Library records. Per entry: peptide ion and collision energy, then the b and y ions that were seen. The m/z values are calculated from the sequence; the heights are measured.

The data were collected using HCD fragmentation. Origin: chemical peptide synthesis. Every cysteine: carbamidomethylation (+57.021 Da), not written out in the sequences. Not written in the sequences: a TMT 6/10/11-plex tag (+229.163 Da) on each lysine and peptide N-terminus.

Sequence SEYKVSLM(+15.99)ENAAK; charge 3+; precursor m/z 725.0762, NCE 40
```
1797.95;9 <b12>
1152.67;13 <b6>
1065.63;12 <b5>
966.57;22 <b4>
828.44;9 <b10++>
782.96;7 <y10++>
771.42;9 <b9++>
761.44;40 <y5>
706.90;6 <b8++>
633.38;65 <b7++>
632.39;59 <y4>
609.31;22 <b3>
576.84;95 <b6++>
533.32;38 <b5++>
518.35;38 <y3>
483.79;43 <b4++>
447.31;61 <y2>
446.24;45 <b2>
376.28;100 <y1>
317.20;28 <b1>
```

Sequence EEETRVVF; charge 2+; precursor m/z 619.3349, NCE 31
```
879.46;25 <y7>
750.41;16 <y6>
718.35;12 <b4>
621.37;88 <y5>
617.30;100 <b3>
536.80;89 <b7++>
520.32;4 <y4>
488.26;20 <b2>
487.26;34 <b6++>
437.73;74 <b5++>
359.21;17 <b1>
265.15;11 <y2>
166.09;12 <y1>
```

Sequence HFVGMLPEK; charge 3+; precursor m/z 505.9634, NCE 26
```
914.51;15 <b6>
903.52;2 <y6>
801.43;41 <b5>
715.46;4 <y4>
670.39;26 <b4>
613.37;5 <b3>
602.37;100 <y3>
514.30;6 <b2>
505.32;15 <y2>
457.76;4 <b6++>
401.22;19 <b5++>
376.28;15 <y1>
367.23;5 <b1>
358.23;5 <y4++>
335.70;49 <b4++>
307.19;2 <b3++>
301.69;65 <y3++>
257.65;2 <b2++>
```

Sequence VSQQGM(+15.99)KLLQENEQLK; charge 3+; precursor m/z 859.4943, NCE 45
```
1343.77;5 <y9>
1230.69;11 <y8>
1117.61;12 <y7>
989.55;18 <y6>
876.44;2 <b6>
860.50;23 <y5>
851.02;3 <y10++>
746.46;17 <y4>
729.41;35 <b5>
673.90;2 <b8++>
672.39;31 <b4>
617.42;30 <y3>
544.33;40 <b3>
489.36;48 <y2>
416.27;47 <b2>
376.28;100 <y1>
329.24;77 <b1>
```

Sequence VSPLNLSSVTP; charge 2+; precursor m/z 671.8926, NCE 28
```
1227.71;22 <b10>
1126.67;53 <b9>
1027.60;32 <b8>
940.57;30 <b7>
853.53;28 <b6>
740.45;73 <b5>
626.41;13 <b4>
416.27;7 <b2>
329.24;3 <b1>
217.12;100 <y2>
116.07;42 <y1>
```

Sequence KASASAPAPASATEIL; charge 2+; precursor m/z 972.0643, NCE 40
```
1310.78;1 <b10>
1142.69;29 <b8>
1071.66;7 <b7>
974.60;47 <b6>
903.57;38 <b5>
816.53;18 <b4>
745.50;12 <b3>
734.93;1 <b12++>
699.41;7 <b11++>
658.47;13 <b2>
655.90;15 <b10++>
620.38;6 <b9++>
587.43;29 <b1>
571.85;100 <b8++>
245.19;8 <y2>
132.10;4 <y1>
```

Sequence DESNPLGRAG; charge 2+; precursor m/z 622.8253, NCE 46
```
942.47;3 <b7>
900.45;23 <y9>
885.45;4 <b6>
771.41;12 <y8>
684.38;6 <y7>
675.31;100 <b4>
570.34;18 <y6>
561.27;34 <b3>
474.24;23 <b2>
473.28;3 <y5>
360.20;7 <y4>
345.20;26 <b1>
303.18;3 <y3>
147.08;6 <y2>
```

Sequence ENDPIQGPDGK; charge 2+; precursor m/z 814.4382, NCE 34
```
1269.66;6 <y10>
1252.60;2 <b10>
1195.58;21 <b9>
1155.62;5 <y9>
983.50;11 <b7>
926.48;37 <b6>
702.40;64 <y5>
645.38;21 <y4>
548.32;2 <y3>
473.26;24 <b2>
472.27;2 <y7++>
433.30;100 <y2>
376.28;7 <y1>
359.21;24 <b1>
```

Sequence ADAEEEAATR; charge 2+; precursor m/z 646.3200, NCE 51
```
991.43;2 <y9>
945.44;5 <b7>
876.41;17 <y8>
874.40;31 <b6>
805.37;2 <y7>
745.36;72 <b5>
676.33;10 <y6>
616.31;90 <b4>
547.28;16 <y5>
487.27;46 <b3>
418.24;36 <y4>
416.23;100 <b2>
347.20;10 <y3>
301.21;27 <b1>
276.17;15 <y2>
175.12;100 <y1>
```

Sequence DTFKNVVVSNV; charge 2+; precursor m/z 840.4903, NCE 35
```
1361.82;2 <b8>
1335.78;2 <y10>
1262.75;6 <b7>
1234.74;2 <y9>
1163.68;6 <b6>
1064.61;6 <b5>
950.57;2 <b4>
781.95;17 <b10++>
724.93;20 <b9++>
681.41;48 <b8++>
631.88;100 <b7++>
617.87;18 <y9++>
593.31;2 <b3>
582.34;78 <b6++>
532.81;34 <b5++>
446.24;3 <b2>
345.20;11 <b1>
319.16;3 <y3>
232.13;4 <y2>
```

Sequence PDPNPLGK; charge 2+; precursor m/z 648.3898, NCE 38
```
969.56;2 <y7>
920.50;2 <b7>
863.48;2 <b6>
854.53;51 <y6>
757.48;4 <y5>
750.40;1 <b5>
653.35;12 <b4>
643.43;35 <y4>
546.38;2 <y3>
539.30;1 <b3>
442.25;100 <b2>
433.30;15 <y2>
376.28;8 <y1>
327.22;1 <b1>
```

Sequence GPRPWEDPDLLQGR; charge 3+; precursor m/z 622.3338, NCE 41
```
1325.65;4 <y11>
1279.63;5 <b9>
1228.60;2 <y10>
1067.55;6 <b7>
1042.52;3 <y9>
952.52;2 <b6>
823.48;2 <b5>
798.45;85 <y7>
753.40;2 <b11++>
701.39;11 <y6>
696.86;10 <b10++>
640.32;70 <b9++>
637.40;1 <b4>
586.37;73 <y5>
582.80;3 <b8++>
540.35;5 <b3>
534.28;100 <b7++>
476.76;15 <b6++>
473.28;13 <y4>
412.24;4 <b5++>
399.73;2 <y7++>
360.20;11 <y3>
319.20;1 <b4++>
287.19;23 <b1>
270.68;13 <b3++>
232.14;12 <y2>
175.12;31 <y1>
```

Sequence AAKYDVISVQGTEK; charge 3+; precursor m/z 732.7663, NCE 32
```
729.50;1 <b3>
703.43;4 <b9++>
663.39;22 <y4>
653.89;21 <b8++>
610.38;20 <b7++>
606.37;6 <y3>
553.83;28 <b6++>
505.32;10 <y2>
504.30;100 <b5++>
446.79;2 <b4++>
376.28;16 <y1>
372.24;3 <b2>
365.25;3 <b3++>
301.21;4 <b1>
```